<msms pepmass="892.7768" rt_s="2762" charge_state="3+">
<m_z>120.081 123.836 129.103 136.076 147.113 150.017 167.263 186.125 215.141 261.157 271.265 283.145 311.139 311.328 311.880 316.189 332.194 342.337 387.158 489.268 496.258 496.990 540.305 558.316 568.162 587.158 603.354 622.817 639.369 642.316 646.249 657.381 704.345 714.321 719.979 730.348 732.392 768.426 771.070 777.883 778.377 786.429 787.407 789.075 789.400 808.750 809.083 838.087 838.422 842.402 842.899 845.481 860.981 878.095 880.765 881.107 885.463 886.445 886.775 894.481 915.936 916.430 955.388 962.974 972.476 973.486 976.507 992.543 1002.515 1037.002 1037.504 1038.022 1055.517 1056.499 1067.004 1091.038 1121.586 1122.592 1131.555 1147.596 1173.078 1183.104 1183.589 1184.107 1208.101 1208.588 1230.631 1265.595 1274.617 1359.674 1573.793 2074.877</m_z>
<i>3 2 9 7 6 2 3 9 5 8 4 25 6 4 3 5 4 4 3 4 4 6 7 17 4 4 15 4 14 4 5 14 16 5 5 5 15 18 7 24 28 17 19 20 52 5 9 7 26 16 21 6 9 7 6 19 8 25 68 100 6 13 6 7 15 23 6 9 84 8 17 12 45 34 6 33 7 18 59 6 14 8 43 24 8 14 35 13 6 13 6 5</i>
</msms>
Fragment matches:
y1 +K 147.113
y2 +N 261.157
y3 +A 332.194
y6 +GTL 603.354
y7 +E 732.392
y8 +I 845.481
y9 +F 992.543
y10 +E 1121.586
y15(2+) 860.981
y21(2+) 1183.104
y21(3+) 789.075
b2 +YF 311.139
b4 +GK 496.258
b8 955.388
b13(2+) 777.883
b14(2+) +E 842.402
b15(2+) +F 915.936
b16(2+) +I 972.476
b17(2+) +E 1037.002
b21(2+) 1208.101
y1-H2O 129.103
b18-H2O(2+) 1056.499
a2 283.145
precursor-H2O(3+) 886.445
precursor-NH3(3+) 886.775
Imm-F 120.081
Imm-Y 136.076
b14(2+) isotope 842.899
b15(2+) isotope 916.430
b17(2+) isotope 1037.504
y10 isotope 1122.592
Best hit: YFGKNDDDKLTEKEFIEGTLANK with an M+1 precursor - 60%; or YFGKN(deam)DDDKLTEKEFIEGTLANK - 30%
Organism: Homo sapiens

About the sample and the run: The origin of the sample is Homo sapiens. The sample was digested using trypsin. Fragmentation method: HCD.